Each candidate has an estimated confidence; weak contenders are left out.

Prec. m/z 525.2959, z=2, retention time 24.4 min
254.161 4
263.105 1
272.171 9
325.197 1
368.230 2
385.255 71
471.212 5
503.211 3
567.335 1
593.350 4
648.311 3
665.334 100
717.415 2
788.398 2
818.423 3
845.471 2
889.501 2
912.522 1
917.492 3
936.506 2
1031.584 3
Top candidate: APRAGPDPRL
Confidence in the match: low
Runners-up: none
Precursor neutral mass: 1048.577 Da
Assignments: [(385.26, "y3"), (325.20, "b3"), (665.33, "b7"), (368.23, "y3-NH3"), (648.31, "b7-NH3"), (254.16, "internal PR")]

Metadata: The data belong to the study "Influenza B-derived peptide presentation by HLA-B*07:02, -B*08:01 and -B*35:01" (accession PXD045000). Material from Homo sapiens was analysed. Conditions of this sample: strain: C1R.B*07:02; material: B-lymphoblastoid cells; genotype: transfected with HLA-B*07:02; treatment: uninfected; extract: HLA class I peptides immunopurified with W6/32 antibody; fraction: pool 1. Undigested sample; no protease applied. Spectrometer: Q Exactive.